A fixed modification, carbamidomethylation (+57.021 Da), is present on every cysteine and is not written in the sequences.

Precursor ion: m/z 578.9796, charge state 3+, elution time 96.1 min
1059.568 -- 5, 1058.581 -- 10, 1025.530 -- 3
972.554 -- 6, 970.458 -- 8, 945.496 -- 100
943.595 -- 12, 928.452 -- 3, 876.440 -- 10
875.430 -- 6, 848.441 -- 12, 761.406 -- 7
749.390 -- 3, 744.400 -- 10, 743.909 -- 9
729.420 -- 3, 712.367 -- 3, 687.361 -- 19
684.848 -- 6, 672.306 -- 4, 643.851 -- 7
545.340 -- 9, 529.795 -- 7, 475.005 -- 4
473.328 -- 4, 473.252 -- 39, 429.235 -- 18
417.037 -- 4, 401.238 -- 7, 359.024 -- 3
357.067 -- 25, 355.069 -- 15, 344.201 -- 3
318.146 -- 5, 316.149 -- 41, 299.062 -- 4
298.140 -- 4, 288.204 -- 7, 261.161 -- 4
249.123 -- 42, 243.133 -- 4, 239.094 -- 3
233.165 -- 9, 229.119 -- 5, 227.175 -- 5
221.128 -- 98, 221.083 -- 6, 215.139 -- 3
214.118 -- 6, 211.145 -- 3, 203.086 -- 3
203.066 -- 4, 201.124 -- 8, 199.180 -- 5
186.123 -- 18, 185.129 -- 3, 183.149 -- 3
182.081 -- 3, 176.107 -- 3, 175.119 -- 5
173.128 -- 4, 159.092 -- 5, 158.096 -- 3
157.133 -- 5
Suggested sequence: TFISDLLPSTDKELR
Probability: 0.99
Calculated monoisotopic mass: 1733.9200 Da
Matched intensity: 70%
Bond coverage: 10 of 14
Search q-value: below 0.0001
Precursor neutral mass: 1733.917 Da
Order taken from the database: T1-F2, D5-L6, T10-D11, K12-E13
Fragment assignments:
945.496 → y8
221.128 → a2
249.123 → b2
316.149 → int ISD
473.252 → y8²⁺
687.361 → y12²⁺
429.235 → int ISDL
848.441 → y7
1058.581 → y9
545.340 → y4
743.909 → y13²⁺
233.165 → int FI-CO
201.124 → int IS
761.406 → y6
529.795 → y9²⁺
288.204 → y2
643.851 → y11²⁺
229.119 → int DL
199.180 → int LL-CO
175.119 → y1
227.175 → int LL
298.140 → int ISD-H2O
203.066 → int SD
261.161 → int FI
173.128 → int IS-CO
243.133 → int EL
183.149 → int LP-CO
344.201 → b3-H2O
211.145 → int LP
215.139 → int EL-CO

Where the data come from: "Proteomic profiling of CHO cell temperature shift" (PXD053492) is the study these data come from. Species sampled: Cricetulus griseus. The study asks how lowering culture temperature changes the proteome of a monoclonal antibody-producing CHO-K1 cell line. Shake-flask cultures were grown at 37 °C, and after 48 h some flasks were shifted to 31 °C while the others stayed at 37 °C. Cells were sampled for label-free LC-MS/MS proteomics. Sample conditions: strain: CHO-K1 (monoclonal antibody producing); material: cells; medium: SFM-II; treatment: temperature shift to 31 °C. Proteins were digested with trypsin. Which instrument and fragmentation? Orbitrap Eclipse and HCD.